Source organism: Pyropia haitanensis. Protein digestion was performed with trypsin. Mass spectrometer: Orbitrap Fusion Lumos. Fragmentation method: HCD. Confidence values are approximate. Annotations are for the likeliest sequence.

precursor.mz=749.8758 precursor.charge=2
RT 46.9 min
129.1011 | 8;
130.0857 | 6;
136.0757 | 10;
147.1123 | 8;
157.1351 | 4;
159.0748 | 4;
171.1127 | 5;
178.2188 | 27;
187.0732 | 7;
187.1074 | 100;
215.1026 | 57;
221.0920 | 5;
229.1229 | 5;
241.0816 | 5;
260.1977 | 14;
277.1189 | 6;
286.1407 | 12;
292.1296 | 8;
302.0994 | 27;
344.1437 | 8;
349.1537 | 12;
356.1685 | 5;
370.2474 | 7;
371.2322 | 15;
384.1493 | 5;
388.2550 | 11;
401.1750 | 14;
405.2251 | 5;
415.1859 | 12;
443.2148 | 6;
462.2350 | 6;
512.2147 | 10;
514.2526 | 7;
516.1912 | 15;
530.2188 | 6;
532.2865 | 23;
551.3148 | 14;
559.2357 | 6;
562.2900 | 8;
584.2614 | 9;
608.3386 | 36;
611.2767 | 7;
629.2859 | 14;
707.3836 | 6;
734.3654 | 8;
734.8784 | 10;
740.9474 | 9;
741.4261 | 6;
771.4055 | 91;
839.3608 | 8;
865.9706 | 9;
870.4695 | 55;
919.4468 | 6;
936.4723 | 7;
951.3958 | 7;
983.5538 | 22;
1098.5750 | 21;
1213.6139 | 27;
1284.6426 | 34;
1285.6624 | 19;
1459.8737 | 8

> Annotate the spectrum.
147.1123 is y1 +K, 260.1977 is y2 +L, 388.2550 is y3 +Q, 551.3148 is y4 +Y, 608.3386 is y5 +G, 771.4055 is y6 +Y, 870.4695 is y7 +V, 983.5538 is y8 +L, 1098.5750 is y9 +D, 1213.6139 is y10 +D, 1284.6426 is y11 +A, 215.1026 is b2 +DV, 286.1407 is b3 +A, 516.1912 is b5 +DD, 629.2859 is b6 +L, 129.1011 is y1-H2O, 130.0857 is y1-NH3, 371.2322 is y3-NH3, 187.1074 is a2, 171.1127 is VA internal, 221.0920 is YG internal, 292.1296 is YQ internal, 302.0994 is ADD internal, 344.1437 is DDL internal, 443.2148 is DDLV internal, 462.2350 is GYQL internal, 512.2147 is YGYQ internal, 136.0757 is immonium Y

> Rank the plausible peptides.
1. DVADDLVYGYQLK (prob. 99%)